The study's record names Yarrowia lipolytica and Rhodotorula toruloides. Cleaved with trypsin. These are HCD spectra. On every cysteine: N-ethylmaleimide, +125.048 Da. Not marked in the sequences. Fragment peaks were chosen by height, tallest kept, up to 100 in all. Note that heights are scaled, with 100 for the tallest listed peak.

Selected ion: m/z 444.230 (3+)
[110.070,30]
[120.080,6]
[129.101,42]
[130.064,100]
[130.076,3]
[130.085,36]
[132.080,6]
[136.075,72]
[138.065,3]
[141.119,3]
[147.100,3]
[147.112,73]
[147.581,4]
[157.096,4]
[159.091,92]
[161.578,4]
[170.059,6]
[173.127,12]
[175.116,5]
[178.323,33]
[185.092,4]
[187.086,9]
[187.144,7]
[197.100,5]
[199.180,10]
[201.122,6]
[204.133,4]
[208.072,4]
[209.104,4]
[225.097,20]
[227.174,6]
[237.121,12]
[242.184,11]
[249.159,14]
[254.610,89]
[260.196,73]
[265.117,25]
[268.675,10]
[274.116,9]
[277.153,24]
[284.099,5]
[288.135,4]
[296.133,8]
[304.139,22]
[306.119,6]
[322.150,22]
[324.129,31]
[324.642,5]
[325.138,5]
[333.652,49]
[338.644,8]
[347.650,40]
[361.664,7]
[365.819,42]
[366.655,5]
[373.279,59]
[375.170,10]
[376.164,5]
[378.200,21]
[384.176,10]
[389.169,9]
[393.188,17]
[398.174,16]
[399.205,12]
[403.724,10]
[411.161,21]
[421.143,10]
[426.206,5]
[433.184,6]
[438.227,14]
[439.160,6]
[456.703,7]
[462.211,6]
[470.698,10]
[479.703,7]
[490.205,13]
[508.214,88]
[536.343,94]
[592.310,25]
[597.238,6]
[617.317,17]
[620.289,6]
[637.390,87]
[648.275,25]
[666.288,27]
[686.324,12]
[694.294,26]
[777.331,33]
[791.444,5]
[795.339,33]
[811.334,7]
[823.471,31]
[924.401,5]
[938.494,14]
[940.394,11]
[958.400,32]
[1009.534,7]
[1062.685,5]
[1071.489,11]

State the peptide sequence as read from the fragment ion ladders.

In neutral form, the 3+ precursor at m/z 444.230 has a mass of 1329.668 Da.

The y series is read from the C-terminus and starts from water plus a proton (19.018):
y1 147.112: +128.094 = K
y2 260.196: +113.084 = L/I
y3 373.279: +113.083 = L/I
y4 536.343: +163.064 = Y
y5 637.390: +101.047 = T
y6 823.471: +186.081 = W
y7 938.494: +115.023 = D
y8 1009.534: +71.040 = A
From the last y ion to the whole peptide (MH+): 321.14 = a stretch of undetermined residues

From a start of one proton (1.007), the b ions read from the N-terminal end:
b2 185.092: +184.085 = a gap that could be P + S
b3 322.150: +137.058 = H
b4 393.188: +71.038 = A
b5 508.214: +115.026 = D
b6 694.294: +186.080 = W
b7 795.339: +101.045 = T
b8 958.400: +163.061 = Y
b9 1071.489: +113.089 = L/I
What is left from the last b ion to MH+ less water: 241.18 = a gap that could be K + L/I

Together the steps give {184.085}HADWTYLLK, with each open stretch written as its mass. L stands for leucine or isoleucine, which have the same mass.

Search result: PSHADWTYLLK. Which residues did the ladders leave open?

PS weighs 184.085, for the gap of 184.085.
Peptide mass: 1329.672 Da (calculated).

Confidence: very strong, 99%
What each peak is: 110.070: imm. H, 129.101: y1-H2O, 130.085: y1-NH3, 136.075: imm. Y, 147.112: y1, 157.096: a2, 159.091: imm. W, 161.578: b3(2+), 185.092: b2, 187.144: y3(2+), 197.100: b4(2+), 199.180: int LL-CO, 209.104: int HA, 225.097: int SH, 227.174: int LL, 237.121: int TY-CO, 242.184: y2-H2O, 249.159: int YL-CO, 254.610: b5(2+), 260.196: y2, 265.117: int TY, 268.675: y4(2+), 277.153: int YL, 288.135: int WT, 296.133: int SHA, 304.139: b3-H2O, 322.150: b3, 324.129: int HAD, 338.644: b6-H2O(2+), 347.650: b6(2+), 373.279: y3, 378.200: int TYL, 389.169: b7-H2O(2+), 393.188: b4, 398.174: b7(2+), 403.724: y6-NH3(2+), 411.161: int SHAD, 438.227: precursor-H2O(3+), 470.698: b8-H2O(2+), 479.703: b8(2+), 490.205: b5-H2O, 508.214: b5, 536.343: y4, 617.317: y10(2+), 637.390: y5, 694.294: b6, 777.331: b7-H2O, 795.339: b7, 823.471: y6, 938.494: y7, 940.394: b8-H2O, 958.400: b8, 1009.534: y8, 1071.489: b9